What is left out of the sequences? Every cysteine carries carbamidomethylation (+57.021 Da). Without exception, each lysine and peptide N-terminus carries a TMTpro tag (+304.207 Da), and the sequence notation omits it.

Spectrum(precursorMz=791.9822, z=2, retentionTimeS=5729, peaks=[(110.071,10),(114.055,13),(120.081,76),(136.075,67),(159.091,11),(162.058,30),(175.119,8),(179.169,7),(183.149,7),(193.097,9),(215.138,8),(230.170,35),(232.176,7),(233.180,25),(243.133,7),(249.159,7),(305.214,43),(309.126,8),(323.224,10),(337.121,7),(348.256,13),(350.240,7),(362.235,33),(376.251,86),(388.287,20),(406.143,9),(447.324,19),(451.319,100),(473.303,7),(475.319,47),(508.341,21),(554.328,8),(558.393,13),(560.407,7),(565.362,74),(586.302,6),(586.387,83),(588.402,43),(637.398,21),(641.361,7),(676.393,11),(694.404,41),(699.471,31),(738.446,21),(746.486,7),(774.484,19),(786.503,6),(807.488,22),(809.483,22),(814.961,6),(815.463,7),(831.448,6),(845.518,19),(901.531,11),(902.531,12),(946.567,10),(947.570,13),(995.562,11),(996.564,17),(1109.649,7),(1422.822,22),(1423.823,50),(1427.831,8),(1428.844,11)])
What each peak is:
451.319	y1 +K
637.398	y2 +W
738.446	y3 +T
809.483	y4 +A
995.562	y5 +W
362.235	b1 +G
475.319	b2 +I
588.402	b3 +I
774.484	b4 +W
845.518	b5 +A
946.567	b6 +T
447.324	a2
560.407	a3
746.486	a4
159.091	Imm-W
305.214	tag ion
Top hit: GIIWATWK
Chance of being right: 99%
Chemical formula: C65[13C]14H121N13[15N]4O16 | Calculated mass: 1581.9528 Da | Error: -1.9 ppm | Cleavages seen: 7 of 7 | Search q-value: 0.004 | Organism: Homo sapiens | Cleavage: one end was not made by the enzyme | Residues whose order the peaks leave open: none

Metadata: Species sampled: Homo sapiens. The sample was digested using trypsin. Recorded with HCD fragmentation (instrument: Orbitrap Exploris 480).